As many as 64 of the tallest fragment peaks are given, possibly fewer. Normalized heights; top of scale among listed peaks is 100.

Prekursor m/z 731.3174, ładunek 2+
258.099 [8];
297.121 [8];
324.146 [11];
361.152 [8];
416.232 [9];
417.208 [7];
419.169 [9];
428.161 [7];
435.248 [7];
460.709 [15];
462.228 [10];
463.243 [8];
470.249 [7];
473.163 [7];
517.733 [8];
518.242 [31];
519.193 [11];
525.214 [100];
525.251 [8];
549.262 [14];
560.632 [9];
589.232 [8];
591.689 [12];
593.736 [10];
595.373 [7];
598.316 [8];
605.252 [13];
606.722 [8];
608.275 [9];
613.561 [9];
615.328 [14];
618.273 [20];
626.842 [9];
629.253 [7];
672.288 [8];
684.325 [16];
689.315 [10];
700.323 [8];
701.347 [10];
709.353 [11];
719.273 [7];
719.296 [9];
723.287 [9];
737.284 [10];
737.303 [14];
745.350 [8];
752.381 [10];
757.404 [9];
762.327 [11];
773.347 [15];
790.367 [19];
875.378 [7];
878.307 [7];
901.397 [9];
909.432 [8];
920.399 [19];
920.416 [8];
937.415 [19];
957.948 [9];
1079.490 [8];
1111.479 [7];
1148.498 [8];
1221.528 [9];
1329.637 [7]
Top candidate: SLNFSSATEPMMF
Reliability: fairly confident, 90%
Precursor error: -7.8 ppm; Matched intensity: 26%; Neutral mass: 1460.620 Da; Cleavage: one end was not made by the enzyme
Peak identities: y2 at 297.121; y3 at 428.161; y4 at 525.214; b4 at 462.228; b5 at 549.262; b9 at 937.415; y6-H2O at 737.284; b7-H2O at 689.315; b8-H2O at 790.367

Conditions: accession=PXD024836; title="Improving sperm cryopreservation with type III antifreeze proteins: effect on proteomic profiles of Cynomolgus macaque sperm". Sample details: organism: Macaca fascicularis; material: sperm. The peptides result from digestion with trypsin. Instrument used: timsTOF Pro.